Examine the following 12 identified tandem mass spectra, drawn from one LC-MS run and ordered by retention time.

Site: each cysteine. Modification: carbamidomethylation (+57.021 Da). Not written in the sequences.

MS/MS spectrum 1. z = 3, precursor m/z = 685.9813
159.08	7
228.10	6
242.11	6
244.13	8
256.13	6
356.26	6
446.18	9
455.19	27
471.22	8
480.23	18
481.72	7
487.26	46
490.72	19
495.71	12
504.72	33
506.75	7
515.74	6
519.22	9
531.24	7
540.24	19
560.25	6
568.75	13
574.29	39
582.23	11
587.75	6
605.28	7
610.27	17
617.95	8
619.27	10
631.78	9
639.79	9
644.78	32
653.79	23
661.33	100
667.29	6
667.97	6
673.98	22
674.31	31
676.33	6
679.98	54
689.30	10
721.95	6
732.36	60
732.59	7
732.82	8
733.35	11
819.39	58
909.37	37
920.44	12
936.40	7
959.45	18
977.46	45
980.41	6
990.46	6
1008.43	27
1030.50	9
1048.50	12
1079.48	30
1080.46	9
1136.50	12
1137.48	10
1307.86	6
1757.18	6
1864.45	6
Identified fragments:
m/z 159.08: a2+
m/z 244.13: y5++
m/z 256.13: internal-SPA
m/z 446.18: b10-H2O++
m/z 455.19: b10++
m/z 480.23: y11-H2O++
m/z 487.26: y5+
m/z 495.71: b11-H2O++
m/z 504.72: b11++
m/z 515.74: y12-H2O++
m/z 531.24: b12-H2O++
m/z 540.24: b12++
m/z 568.75: b13++
m/z 574.29: y6+
m/z 582.23: b7+
m/z 610.27: b14-H2O++
m/z 619.27: b14++
m/z 653.79: b15-H2O++
m/z 661.33: y7+
m/z 679.98: precursor-H2O+++
m/z 689.30: b16-H2O++
m/z 732.36: y8+
m/z 732.82: b17-H2O++
m/z 819.39: y9+
m/z 909.37: b10+
m/z 920.44: y10+
m/z 959.45: y11-H2O+
m/z 977.46: y11+
m/z 1008.43: b11+
m/z 1030.50: y12-H2O+
m/z 1048.50: y12+
m/z 1079.48: b12+
m/z 1136.50: b13+
Best match: ADGGGHSPTEVAGTSASSPAGSR
How sure: good
Chemical formula: C81H130N28O35 | Backbone bonds with an ion: 10 of 22

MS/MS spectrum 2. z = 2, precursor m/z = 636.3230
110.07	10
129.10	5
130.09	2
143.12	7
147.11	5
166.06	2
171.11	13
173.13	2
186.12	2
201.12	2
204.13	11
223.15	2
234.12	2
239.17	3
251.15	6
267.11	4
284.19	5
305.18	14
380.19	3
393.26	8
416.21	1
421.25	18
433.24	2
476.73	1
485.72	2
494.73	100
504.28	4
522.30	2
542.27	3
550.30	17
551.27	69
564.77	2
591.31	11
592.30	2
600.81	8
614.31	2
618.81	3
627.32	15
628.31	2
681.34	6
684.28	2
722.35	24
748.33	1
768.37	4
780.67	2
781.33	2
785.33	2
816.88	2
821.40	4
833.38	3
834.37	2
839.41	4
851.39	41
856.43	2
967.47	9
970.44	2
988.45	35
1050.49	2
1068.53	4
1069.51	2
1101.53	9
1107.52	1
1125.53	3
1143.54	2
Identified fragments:
m/z 110.07: H immonium
m/z 129.10: y1-H2O+
m/z 130.09: y1-NH3+
m/z 143.12: a2+
m/z 147.11: y1+
m/z 171.11: b2+
m/z 186.12: y2-H2O+
m/z 204.13: y2+
m/z 223.15: internal-IH-CO
m/z 251.15: internal-IH
m/z 267.11: internal-HE
m/z 284.19: b3+
m/z 305.18: y3+
m/z 380.19: internal-IHE
m/z 393.26: a4+
m/z 416.21: y4-NH3+
m/z 421.25: b4+
m/z 433.24: y4+
m/z 485.72: y9-H2O++
m/z 494.73: y9++
m/z 504.28: y5+
m/z 522.30: a5+
m/z 542.27: y10-H2O++
m/z 550.30: b5+
m/z 551.27: y10++
m/z 591.31: y6+
m/z 600.81: y11++
m/z 627.32: precursor-H2O++
m/z 681.34: b6+
m/z 722.35: y7+
m/z 768.37: b7+
m/z 821.40: b8-H2O+
m/z 833.38: y8-H2O+
m/z 834.37: y8-NH3+
m/z 839.41: b8+
m/z 851.39: y8+
m/z 967.47: b9+
m/z 970.44: y9-H2O+
m/z 988.45: y9+
m/z 1101.53: y10+
m/z 1107.52: b11-H2O+
m/z 1125.53: b11+
Best match: AVIHEMSAQTGK
How sure: firm
Chemical formula: C53H90N16O18S | Backbone bonds with an ion: 11 of 11

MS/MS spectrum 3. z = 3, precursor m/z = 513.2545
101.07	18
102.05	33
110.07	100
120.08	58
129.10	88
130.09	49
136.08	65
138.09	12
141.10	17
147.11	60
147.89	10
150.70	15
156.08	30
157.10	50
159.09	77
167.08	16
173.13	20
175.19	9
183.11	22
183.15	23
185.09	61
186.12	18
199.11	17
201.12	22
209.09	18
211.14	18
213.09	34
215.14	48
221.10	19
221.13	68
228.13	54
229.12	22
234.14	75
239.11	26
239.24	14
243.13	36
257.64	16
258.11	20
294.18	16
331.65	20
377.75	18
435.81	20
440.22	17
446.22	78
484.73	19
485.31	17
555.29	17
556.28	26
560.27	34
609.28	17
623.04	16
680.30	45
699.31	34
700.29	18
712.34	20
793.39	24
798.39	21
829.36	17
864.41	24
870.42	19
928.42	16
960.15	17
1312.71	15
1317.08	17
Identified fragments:
m/z 101.07: Q immonium
m/z 110.07: H immonium
m/z 129.10: y1-H2O+
m/z 130.09: y1-NH3+
m/z 147.11: y1+
m/z 157.10: a2+
m/z 159.09: W immonium
m/z 167.08: b2-H2O+
m/z 185.09: b2+
m/z 234.14: y2+
m/z 331.65: b6-NH3++
m/z 446.22: y4+
m/z 556.28: internal-QQIW
m/z 560.27: y5+
Best match: SPTHQQIWNPDSK
How sure: good
Chemical formula: C67H100N20O22 | Backbone bonds with an ion: 5 of 12

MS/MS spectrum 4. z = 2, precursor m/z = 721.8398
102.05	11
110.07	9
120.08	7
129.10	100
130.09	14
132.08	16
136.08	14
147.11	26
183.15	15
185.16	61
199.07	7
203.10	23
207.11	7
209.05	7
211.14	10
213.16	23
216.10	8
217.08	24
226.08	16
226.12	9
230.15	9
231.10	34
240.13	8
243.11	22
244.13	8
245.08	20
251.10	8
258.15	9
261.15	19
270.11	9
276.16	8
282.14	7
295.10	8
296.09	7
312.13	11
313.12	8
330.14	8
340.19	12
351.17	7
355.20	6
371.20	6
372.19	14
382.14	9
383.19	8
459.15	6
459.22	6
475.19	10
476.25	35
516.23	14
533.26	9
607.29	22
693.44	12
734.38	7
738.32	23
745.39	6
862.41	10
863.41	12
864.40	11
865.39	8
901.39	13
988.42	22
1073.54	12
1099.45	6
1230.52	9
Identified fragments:
m/z 129.10: y1-H2O+
m/z 130.09: y1-NH3+
m/z 136.08: Y immonium
m/z 147.11: y1+
m/z 185.16: a2+
m/z 213.16: b2+
m/z 244.13: y2-NH3+
m/z 261.15: y2+
m/z 312.13: internal-NQS-H2O
m/z 330.14: internal-NQS
m/z 371.20: y3-H2O+
m/z 372.19: y3-NH3+
m/z 382.14: internal-SYM
m/z 459.22: y4-NH3+
m/z 476.25: y4+
m/z 607.29: y5+
m/z 738.32: y6+
m/z 901.39: y7+
m/z 988.42: y8+
m/z 1099.45: y9-NH3+
m/z 1230.52: y10+
Best match: LVNQSYMMSQNK
How sure: firm
Chemical formula: C60H99N17O20S2 | Backbone bonds with an ion: 8 of 11

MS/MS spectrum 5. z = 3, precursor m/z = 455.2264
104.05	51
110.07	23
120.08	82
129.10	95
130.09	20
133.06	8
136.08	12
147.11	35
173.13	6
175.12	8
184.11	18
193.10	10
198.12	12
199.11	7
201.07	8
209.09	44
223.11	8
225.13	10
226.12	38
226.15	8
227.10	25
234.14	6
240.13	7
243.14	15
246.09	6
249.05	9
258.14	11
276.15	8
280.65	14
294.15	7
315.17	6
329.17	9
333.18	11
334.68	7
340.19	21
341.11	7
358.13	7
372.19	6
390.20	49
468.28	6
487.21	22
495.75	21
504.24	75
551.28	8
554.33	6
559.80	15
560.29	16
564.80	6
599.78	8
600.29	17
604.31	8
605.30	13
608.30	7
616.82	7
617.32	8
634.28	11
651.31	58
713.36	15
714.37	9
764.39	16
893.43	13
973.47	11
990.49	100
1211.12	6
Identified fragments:
m/z 104.05: M immonium
m/z 120.08: F immonium
m/z 129.10: y1-H2O+
m/z 130.09: y1-NH3+
m/z 147.11: y1+
m/z 199.11: internal-PE-CO
m/z 209.09: internal-PE-H2O
m/z 226.15: internal-KP
m/z 227.10: internal-PE
m/z 243.14: internal-NK
m/z 246.09: b2+
m/z 258.14: y2-H2O+
m/z 276.15: y2+
m/z 333.18: y3+
m/z 340.19: internal-PEL
m/z 358.13: internal-NGGE
m/z 372.19: y4-H2O+
m/z 390.20: y4+
m/z 468.28: internal-KPEL
m/z 487.21: y5-NH3+
m/z 495.75: y9++
m/z 504.24: y5+
m/z 551.28: y10-NH3++
m/z 559.80: y10++
m/z 560.29: y10++ iso1
m/z 600.29: b5+
m/z 608.30: y11-NH3++
m/z 616.82: y11++
m/z 617.32: y11++ iso1
m/z 634.28: y6-NH3+
m/z 651.31: y6+
m/z 713.36: b6+
m/z 764.39: y7+
m/z 893.43: y8+
m/z 990.49: y9+
Best match: MNKPELFNGGEK
How sure: firm
Chemical formula: C59H94N16O19S | Backbone bonds with an ion: 11 of 11

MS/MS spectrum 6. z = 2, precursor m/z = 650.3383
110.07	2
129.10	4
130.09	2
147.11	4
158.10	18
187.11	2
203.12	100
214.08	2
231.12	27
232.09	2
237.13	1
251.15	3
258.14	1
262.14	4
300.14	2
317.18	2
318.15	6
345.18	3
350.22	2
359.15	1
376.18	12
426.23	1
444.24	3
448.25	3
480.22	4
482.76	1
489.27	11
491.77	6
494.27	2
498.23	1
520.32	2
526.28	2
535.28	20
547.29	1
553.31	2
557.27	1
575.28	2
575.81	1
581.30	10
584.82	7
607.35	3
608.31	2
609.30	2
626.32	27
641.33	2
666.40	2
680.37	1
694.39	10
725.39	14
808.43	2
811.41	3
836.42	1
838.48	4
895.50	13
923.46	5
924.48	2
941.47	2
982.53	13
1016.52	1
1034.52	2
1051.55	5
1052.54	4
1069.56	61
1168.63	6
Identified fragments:
m/z 110.07: H immonium
m/z 129.10: y1-H2O+
m/z 130.09: y1-NH3+
m/z 147.11: y1+
m/z 187.11: internal-VS
m/z 203.12: a2+
m/z 214.08: internal-SSG-H2O
m/z 231.12: b2+
m/z 232.09: internal-SSG
m/z 237.13: internal-VH
m/z 251.15: internal-HI
m/z 258.14: internal-SGL
m/z 262.14: y2+
m/z 300.14: b3-H2O+
m/z 318.15: b3+
m/z 345.18: internal-SSGL
m/z 350.22: internal-LVH
m/z 359.15: y3-NH3+
m/z 376.18: y3+
m/z 448.25: y8++
m/z 480.22: internal-HIND
m/z 482.76: y9-H2O++
m/z 489.27: y4+
m/z 491.77: y9++
m/z 526.28: y10-H2O++
m/z 535.28: y10++
m/z 547.29: a6+
m/z 557.27: b6-H2O+
m/z 575.28: b6+
m/z 575.81: y11-H2O++
m/z 584.82: y11++
m/z 608.31: y5-H2O+
m/z 609.30: y5-NH3+
m/z 626.32: y5+
m/z 641.33: precursor-H2O++
m/z 725.39: y6+
m/z 811.41: b8+
m/z 838.48: y7+
m/z 895.50: y8+
m/z 982.53: y9+
m/z 1051.55: y10-H2O+
m/z 1052.54: y10-NH3+
m/z 1069.56: y10+
m/z 1168.63: y11+
Best match: MVSSGLVHINDK
How sure: firm
Chemical formula: C55H94N16O18S | Backbone bonds with an ion: 11 of 11

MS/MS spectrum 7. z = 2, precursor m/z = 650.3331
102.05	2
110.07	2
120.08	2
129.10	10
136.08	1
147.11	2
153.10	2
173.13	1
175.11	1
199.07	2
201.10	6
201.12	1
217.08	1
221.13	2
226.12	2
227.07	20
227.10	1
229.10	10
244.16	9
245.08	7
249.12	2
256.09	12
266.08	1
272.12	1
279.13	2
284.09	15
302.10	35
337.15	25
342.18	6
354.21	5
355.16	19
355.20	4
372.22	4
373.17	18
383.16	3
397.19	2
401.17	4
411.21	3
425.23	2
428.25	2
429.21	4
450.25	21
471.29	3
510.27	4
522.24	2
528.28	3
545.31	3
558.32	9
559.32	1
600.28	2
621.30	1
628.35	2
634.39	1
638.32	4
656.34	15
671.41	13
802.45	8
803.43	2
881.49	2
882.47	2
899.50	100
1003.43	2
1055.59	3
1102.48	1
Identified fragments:
m/z 102.05: a1+
m/z 129.10: y1-H2O+
m/z 147.11: y1+
m/z 173.13: internal-LS-CO
m/z 201.10: internal-PM-CO
m/z 201.12: internal-LS
m/z 217.08: a2+
m/z 226.12: internal-QP
m/z 227.07: b2-H2O+
m/z 229.10: internal-PM
m/z 244.16: y2+
m/z 245.08: b2+
m/z 272.12: internal-DGV
m/z 284.09: b3-H2O+
m/z 302.10: b3+
m/z 342.18: internal-PML
m/z 354.21: y3-H2O+
m/z 355.20: y3-NH3+
m/z 372.22: y3+
m/z 373.17: a4+
m/z 383.16: b4-H2O+
m/z 401.17: b4+
m/z 428.25: internal-LSVQ
m/z 429.21: internal-PMLS
m/z 450.25: y8++
m/z 471.29: y4+
m/z 528.28: internal-PMLSV
m/z 558.32: y5+
m/z 656.34: internal-PMLSVQ
m/z 671.41: y6+
m/z 802.45: y7+
m/z 881.49: y8-H2O+
m/z 882.47: y8-NH3+
m/z 899.50: y8+
m/z 1055.59: y10+
Best match: EDGVPMLSVQPK
How sure: firm
Chemical formula: C56H94N14O19S | Backbone bonds with an ion: 10 of 11

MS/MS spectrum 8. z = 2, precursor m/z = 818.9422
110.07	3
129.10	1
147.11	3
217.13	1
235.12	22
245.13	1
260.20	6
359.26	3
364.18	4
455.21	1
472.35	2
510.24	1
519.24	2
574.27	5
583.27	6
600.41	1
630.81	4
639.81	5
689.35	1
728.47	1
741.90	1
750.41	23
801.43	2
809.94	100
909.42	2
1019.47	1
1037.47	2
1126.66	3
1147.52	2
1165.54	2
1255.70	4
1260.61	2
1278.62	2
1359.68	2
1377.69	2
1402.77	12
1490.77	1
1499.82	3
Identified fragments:
m/z 110.07: H immonium
m/z 129.10: y1-H2O+
m/z 147.11: y1+
m/z 217.13: internal-PF-CO
m/z 235.12: b2+
m/z 245.13: internal-PF
m/z 260.20: y2+
m/z 359.26: y3+
m/z 364.18: b3-H2O+
m/z 455.21: b8++
m/z 472.35: y4+
m/z 510.24: b9-H2O++
m/z 519.24: b9++
m/z 574.27: b10-H2O++
m/z 583.27: b10++
m/z 600.41: y5+
m/z 630.81: b11-H2O++
m/z 639.81: b11++
m/z 689.35: b12++
m/z 728.47: y6+
m/z 741.90: y13-NH3++
m/z 750.41: y13++
m/z 809.94: precursor-H2O++
m/z 909.42: b8+
m/z 1019.47: b9-H2O+
m/z 1037.47: b9+
m/z 1126.66: y10+
m/z 1147.52: b10-H2O+
m/z 1165.54: b10+
m/z 1255.70: y11+
m/z 1260.61: b11-H2O+
m/z 1278.62: b11+
m/z 1359.68: b12-H2O+
m/z 1377.69: b12+
m/z 1402.77: y12+
m/z 1490.77: b13+
m/z 1499.82: y13+
Best match: HPFEGNNLQQLVLK
How sure: firm
Chemical formula: C74H117N21O21 | Backbone bonds with an ion: 10 of 13

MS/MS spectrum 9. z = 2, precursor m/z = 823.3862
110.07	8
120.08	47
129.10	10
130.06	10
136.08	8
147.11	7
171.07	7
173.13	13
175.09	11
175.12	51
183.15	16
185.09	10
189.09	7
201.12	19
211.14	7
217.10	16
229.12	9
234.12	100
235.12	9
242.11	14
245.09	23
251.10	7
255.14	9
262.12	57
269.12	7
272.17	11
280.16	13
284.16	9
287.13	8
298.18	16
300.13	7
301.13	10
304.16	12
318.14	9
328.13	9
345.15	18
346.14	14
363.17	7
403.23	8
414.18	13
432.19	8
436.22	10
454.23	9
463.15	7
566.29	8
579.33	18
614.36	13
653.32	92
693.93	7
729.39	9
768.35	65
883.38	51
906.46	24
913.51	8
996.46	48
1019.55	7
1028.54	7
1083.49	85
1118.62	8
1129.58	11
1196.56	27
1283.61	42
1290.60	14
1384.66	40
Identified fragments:
m/z 120.08: F immonium
m/z 136.08: Y immonium
m/z 171.07: internal-TS-H2O
m/z 173.13: internal-SL-CO
m/z 175.12: y1+
m/z 189.09: internal-TS
m/z 201.12: internal-SL
m/z 229.12: internal-LD
m/z 234.12: a2+
m/z 245.09: b2-NH3+
m/z 251.10: internal-SY
m/z 262.12: b2+
m/z 287.13: y2-NH3+
m/z 304.16: y2+
m/z 345.15: b3-H2O+
m/z 346.14: b3-NH3+
m/z 363.17: b3+
m/z 403.23: y3+
m/z 432.19: b4-H2O+
m/z 566.29: y4+
m/z 653.32: y5+
m/z 768.35: y6+
m/z 883.38: y7+
m/z 996.46: y8+
m/z 1083.49: y9+
m/z 1196.56: y10+
m/z 1283.61: y11+
m/z 1384.66: y12+
Best match: NFTSLSLDDSYVER
How sure: firm
Chemical formula: C71H108N18O27 | Backbone bonds with an ion: 12 of 13

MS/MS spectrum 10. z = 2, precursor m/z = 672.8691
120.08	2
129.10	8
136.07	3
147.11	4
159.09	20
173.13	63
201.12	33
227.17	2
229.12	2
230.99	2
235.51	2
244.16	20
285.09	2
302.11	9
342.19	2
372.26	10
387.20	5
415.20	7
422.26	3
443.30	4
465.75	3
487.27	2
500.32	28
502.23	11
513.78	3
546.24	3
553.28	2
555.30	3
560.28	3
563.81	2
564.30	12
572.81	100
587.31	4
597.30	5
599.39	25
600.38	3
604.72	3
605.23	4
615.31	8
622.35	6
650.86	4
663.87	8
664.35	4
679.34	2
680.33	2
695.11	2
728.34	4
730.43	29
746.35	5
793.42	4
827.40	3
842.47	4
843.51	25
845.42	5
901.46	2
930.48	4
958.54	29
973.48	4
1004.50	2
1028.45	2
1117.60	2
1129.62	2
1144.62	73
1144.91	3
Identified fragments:
m/z 129.10: y1-H2O+
m/z 147.11: y1+
m/z 159.09: W immonium
m/z 173.13: a2+
m/z 201.12: b2+
m/z 229.12: internal-DL
m/z 244.16: y2+
m/z 302.11: internal-WD
m/z 372.26: y3+
m/z 387.20: b3+
m/z 415.20: internal-WDL
m/z 422.26: y8++
m/z 443.30: y4+
m/z 500.32: y5+
m/z 502.23: b4+
m/z 546.24: internal-WDLM
m/z 564.30: y10-NH3++
m/z 572.81: y10++
m/z 597.30: b5-H2O+
m/z 599.39: y6+
m/z 615.31: b5+
m/z 622.35: y11++
m/z 663.87: precursor-H2O++
m/z 728.34: b6-H2O+
m/z 730.43: y7+
m/z 746.35: b6+
m/z 827.40: b7-H2O+
m/z 843.51: y8+
m/z 845.42: b7+
m/z 958.54: y9+
m/z 973.48: b9+
m/z 1144.62: y10+
Best match: TVWDLMVGAKPK
How sure: firm
Chemical formula: C62H101N15O16S | Backbone bonds with an ion: 11 of 11

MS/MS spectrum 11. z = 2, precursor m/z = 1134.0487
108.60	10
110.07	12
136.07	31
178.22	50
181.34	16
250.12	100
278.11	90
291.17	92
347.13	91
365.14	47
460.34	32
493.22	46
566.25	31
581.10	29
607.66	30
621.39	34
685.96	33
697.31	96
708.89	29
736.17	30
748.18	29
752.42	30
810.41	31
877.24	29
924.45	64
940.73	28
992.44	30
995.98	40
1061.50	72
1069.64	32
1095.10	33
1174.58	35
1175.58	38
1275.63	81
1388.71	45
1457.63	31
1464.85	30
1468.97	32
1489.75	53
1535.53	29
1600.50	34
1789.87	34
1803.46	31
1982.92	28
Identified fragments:
m/z 110.07: H immonium
m/z 136.07: Y immonium
m/z 250.12: a2+
m/z 278.11: b2+
m/z 291.17: y3+
m/z 347.13: b3-H2O+
m/z 365.14: b3+
m/z 493.22: y5+
m/z 697.31: y7+
m/z 810.41: y8+
m/z 924.45: y9+
m/z 1061.50: y10+
m/z 1174.58: y11+
m/z 1175.58: y11+ iso1
m/z 1275.63: y12+
m/z 1388.71: y13+
m/z 1489.75: y14+
m/z 1789.87: y17+
Best match: NYSLNDATITLHNIGFSDSGK
How sure: firm
Chemical formula: C98H151N27O35 | Backbone bonds with an ion: 13 of 20

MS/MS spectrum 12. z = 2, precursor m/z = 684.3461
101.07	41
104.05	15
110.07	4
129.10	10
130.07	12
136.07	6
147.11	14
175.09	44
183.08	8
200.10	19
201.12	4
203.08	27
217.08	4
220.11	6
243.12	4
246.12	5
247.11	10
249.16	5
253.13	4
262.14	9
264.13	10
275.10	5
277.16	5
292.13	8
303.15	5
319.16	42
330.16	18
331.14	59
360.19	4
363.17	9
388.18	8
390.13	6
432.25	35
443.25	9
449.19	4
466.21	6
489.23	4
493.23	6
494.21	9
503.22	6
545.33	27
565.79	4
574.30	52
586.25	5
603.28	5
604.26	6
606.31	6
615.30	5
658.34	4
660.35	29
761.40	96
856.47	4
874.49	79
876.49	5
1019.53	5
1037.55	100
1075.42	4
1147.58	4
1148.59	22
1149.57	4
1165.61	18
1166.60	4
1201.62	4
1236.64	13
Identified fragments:
m/z 101.07: Q immonium
m/z 104.05: M immonium
m/z 129.10: y1-H2O+
m/z 136.07: Y immonium
m/z 147.11: y1+
m/z 175.09: a2+
m/z 200.10: internal-AQ
m/z 203.08: b2+
m/z 217.08: internal-TD
m/z 249.16: internal-YL-CO
m/z 262.14: y2+
m/z 264.13: internal-QY-CO
m/z 277.16: internal-YL
m/z 292.13: internal-QY
m/z 303.15: a3+
m/z 319.16: y3+
m/z 330.16: internal-LTD
m/z 331.14: b3+
m/z 363.17: internal-AQY
m/z 432.25: y4+
m/z 443.25: internal-LTDI
m/z 466.21: a4+
m/z 493.23: internal-YLTD
m/z 494.21: b4+
m/z 545.33: y5+
m/z 574.30: y10-H2O++
m/z 660.35: y6+
m/z 761.40: y7+
m/z 856.47: y8-H2O+
m/z 874.49: y8+
m/z 1019.53: y9-H2O+
m/z 1037.55: y9+
m/z 1148.59: y10-NH3+
m/z 1165.61: y10+
m/z 1236.64: y11+
Best match: MAQYLTDILGDK
How sure: firm
Chemical formula: C60H98N14O20S | Backbone bonds with an ion: 11 of 11

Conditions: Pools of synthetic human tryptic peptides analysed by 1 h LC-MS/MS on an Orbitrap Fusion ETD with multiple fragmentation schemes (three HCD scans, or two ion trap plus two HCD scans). Sample conditions: run type: standard. Ions fragmented via HCD. The sample consists of synthetic peptides.